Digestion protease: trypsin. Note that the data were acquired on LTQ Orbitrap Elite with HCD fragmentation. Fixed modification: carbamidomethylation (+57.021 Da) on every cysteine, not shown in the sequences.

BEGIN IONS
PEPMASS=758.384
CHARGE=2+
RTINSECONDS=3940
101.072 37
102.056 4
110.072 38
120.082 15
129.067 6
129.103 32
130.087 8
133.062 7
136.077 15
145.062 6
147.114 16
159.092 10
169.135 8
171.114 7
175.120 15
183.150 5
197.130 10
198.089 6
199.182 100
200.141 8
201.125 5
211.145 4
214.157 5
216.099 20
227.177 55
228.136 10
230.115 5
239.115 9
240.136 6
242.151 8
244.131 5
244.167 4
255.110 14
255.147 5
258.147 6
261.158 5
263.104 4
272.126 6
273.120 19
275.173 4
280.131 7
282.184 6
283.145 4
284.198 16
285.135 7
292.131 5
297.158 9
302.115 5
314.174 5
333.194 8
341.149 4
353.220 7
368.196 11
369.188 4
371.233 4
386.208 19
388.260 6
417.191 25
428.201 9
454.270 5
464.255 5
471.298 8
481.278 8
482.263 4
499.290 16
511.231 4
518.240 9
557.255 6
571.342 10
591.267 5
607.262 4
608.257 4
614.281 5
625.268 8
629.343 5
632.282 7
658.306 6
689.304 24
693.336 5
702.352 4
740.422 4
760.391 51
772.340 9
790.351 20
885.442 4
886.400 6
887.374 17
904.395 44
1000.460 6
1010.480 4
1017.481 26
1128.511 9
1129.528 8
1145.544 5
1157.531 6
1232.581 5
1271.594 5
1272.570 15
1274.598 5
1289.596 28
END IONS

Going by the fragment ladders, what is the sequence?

Precursor (2+) at m/z 758.384: neutral mass 1514.753 Da.

Reading from the C-terminal end, the y series starts at water plus a proton (19.018):
y1 133.062: +114.044 = N
y2 280.131: +147.069 = F
y3 417.191: +137.060 = H
y4 518.240: +101.049 = T
y5 632.282: +114.042 = N
y6 689.304: +57.022 = G
y7 790.351: +101.047 = T
y8 904.395: +114.044 = N
y9 1017.481: +113.086 = L/I
y10 1145.544: +128.063 = Q
y11 1232.581: +87.037 = S
y12 1289.596: +57.015 = G
From the final y ion to the whole peptide (MH+): 226.16 = tentatively L/I + L/I

The b series goes from the N-terminus, and its starting value is a proton (1.007):
b2 227.177: +226.170 = tentatively L/I + L/I
b3 284.198: +57.021 = G
b4 371.233: +87.035 = S
b5 499.290: +128.057 = Q

Sequence with mass gaps: [226.170 Da]GSQLNTGNTHFN. I and L are not distinguished.

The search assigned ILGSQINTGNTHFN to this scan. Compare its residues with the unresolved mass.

226.170 Da is IL, whose residues add up to 226.168.
Whole peptide: calculated 1514.748 Da, measured 1514.753.

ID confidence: near certain
Peak identities: y1 +N 133.062; y2 +F 280.131; y3 +H 417.191; y4 +T 518.240; y5 +N 632.282; y6 +G 689.304; y7 +T 790.351; y8 +N 904.395; y9 +I 1017.481; y10 +Q 1145.544; y11 +S 1232.581; y12 +G 1289.596; b2 +IL 227.177; b3 +G 284.198; b4 +S 371.233; b5 +Q 499.290; y2-NH3 263.104; y7-H2O 772.340; y8-NH3 887.374; y9-NH3 1000.460; y10-NH3 1128.511; y12-H2O 1271.594; y12-NH3 1272.570; y13-NH3(2+) 693.336; b4-H2O 353.220; b5-H2O 481.278; b5-NH3 482.263; a2 199.182; a5 471.298; internal GS 145.062; internal LG 171.114; internal SQ-H2O 198.089; internal IN-CO 200.141; internal QI-CO 214.157; internal SQ 216.099; internal IN 228.136; internal TH 239.115; internal LGS-H2O 240.136; internal QI 242.151; internal GSQ-H2O 255.110; internal LGS 258.147; internal GSQ 273.120; internal HF 285.135; internal LGSQ 386.208; Q immonium 101.072; H immonium 110.072; F immonium 120.082